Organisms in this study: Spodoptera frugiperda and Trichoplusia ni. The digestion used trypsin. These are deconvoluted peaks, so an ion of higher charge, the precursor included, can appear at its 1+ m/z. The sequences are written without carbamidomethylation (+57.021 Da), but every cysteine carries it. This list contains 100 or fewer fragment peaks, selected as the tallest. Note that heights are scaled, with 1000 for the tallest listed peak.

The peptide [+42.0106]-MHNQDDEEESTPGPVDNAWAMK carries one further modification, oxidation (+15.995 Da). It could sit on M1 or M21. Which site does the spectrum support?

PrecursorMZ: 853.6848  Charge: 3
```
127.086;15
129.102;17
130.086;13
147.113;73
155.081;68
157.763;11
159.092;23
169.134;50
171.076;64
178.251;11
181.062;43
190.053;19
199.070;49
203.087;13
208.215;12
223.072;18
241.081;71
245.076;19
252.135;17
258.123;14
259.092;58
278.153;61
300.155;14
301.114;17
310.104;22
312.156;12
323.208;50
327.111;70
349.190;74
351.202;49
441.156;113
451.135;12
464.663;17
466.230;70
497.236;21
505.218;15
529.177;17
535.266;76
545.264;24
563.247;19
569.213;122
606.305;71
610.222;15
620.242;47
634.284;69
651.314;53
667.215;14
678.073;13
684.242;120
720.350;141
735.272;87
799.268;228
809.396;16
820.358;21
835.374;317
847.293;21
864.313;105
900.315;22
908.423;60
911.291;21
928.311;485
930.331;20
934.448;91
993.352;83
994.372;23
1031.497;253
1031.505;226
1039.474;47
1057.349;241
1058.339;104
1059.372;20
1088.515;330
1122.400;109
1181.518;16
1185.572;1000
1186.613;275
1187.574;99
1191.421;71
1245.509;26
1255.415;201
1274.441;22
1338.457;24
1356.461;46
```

Modification site M1, peptide [+42.0106]-M[+15.9949]HNQDDEEESTPGPVDNAWAMK. Checked against b7 at 928.311, y10 at 1088.515 and y11 at 1185.572: M1 fits, no fit for M21.

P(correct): 0.99
Matched peaks:
PG-28 internal: 127.086
y1-18: 129.102
y1-17: 130.086
y1: 147.113
PG internal: 155.081
immonium W: 159.092
b1: 190.053
EE-18 internal: 241.081
DE internal: 245.076
PGP internal: 252.135
AW internal: 258.123
EE internal: 259.092
y2: 278.153
DNA internal: 301.114
PVD internal: 312.156
b2: 327.111
y3: 349.190
PGPV internal: 351.202
b3: 441.156
b7^2: 464.663
PGPVD internal: 466.230
PVDNA internal: 497.236
b4-64: 505.218
b8^2: 529.177
y4: 535.266
b4: 569.213
y5: 606.305
b5-64: 620.242
b5-17: 667.215
b5: 684.242
y6: 720.350
b6-64: 735.272
b6: 799.268
y7: 835.374
b7-64: 864.313
a7: 900.315
b7-17: 911.291
b7: 928.311
y8: 934.448
b8-64: 993.352
y9: 1031.497
b8: 1057.349
y10: 1088.515
b9-64: 1122.400
y11: 1185.572
b10-18: 1255.415
b11-18: 1356.461